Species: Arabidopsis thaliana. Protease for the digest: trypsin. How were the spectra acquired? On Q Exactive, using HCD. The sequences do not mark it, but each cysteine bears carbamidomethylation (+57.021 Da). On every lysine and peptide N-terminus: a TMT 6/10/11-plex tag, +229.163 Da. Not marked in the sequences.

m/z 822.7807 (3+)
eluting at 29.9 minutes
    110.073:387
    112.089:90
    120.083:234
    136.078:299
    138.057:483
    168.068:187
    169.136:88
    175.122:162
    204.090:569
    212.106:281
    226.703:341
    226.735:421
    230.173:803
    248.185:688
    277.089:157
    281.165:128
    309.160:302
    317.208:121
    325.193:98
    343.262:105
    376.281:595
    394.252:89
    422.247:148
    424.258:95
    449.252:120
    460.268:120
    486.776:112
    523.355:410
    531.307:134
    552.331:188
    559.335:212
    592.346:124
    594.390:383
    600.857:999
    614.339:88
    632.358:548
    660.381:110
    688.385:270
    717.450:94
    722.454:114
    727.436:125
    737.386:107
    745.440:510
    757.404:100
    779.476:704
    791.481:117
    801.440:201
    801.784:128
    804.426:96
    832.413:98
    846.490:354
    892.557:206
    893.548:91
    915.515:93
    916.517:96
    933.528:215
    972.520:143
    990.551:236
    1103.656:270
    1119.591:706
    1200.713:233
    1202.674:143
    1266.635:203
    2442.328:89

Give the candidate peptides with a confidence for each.
* TEATITSGEM[Oxidation]PPNLGQAFK (very strong)

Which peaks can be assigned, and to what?
imm F at 120.083 | int. PN at 212.106 | intact tag at 230.173 | int. EM[Oxidation] at 277.089 | int. PPN at 309.160 | int. PNL at 325.193 | y1 at 376.281 | int. PPNL at 422.247 | b2 at 460.268 | y2 at 523.355 | b3 at 531.307 | y8++ at 552.331 | y9-NH3++ at 592.346 | y3 at 594.390 | y9++ at 600.857 | b4-H2O at 614.339 | b4 at 632.358 | a5 at 717.450 | y4 at 722.454 | b5-H2O at 727.436 | b5 at 745.440 | y5 at 779.476 | p-CH4SO+++ at 801.440 | p-CH4SO+++ isotope at 801.784 | b6 at 846.490 | y6 at 892.557 | y6 isotope at 893.548 | b7-H2O at 915.515 | b7-H2O isotope at 916.517 | b7 at 933.528 | b8-H2O at 972.520 | b8 at 990.551 | y8 at 1103.656 | b9 at 1119.591 | y9 at 1200.713 | b10 at 1266.635

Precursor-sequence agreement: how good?
We calculate m/z 822.7699, so the error is +13.2 ppm.

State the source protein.
Plastidial pyruvate kinase 2 (PKP2, Q9FLW9), residues 440 to 458 (not unique: other genes encoding it, 1).

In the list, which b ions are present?
b2, b3, b4, b5, b6, b7, b8, b9 and b10.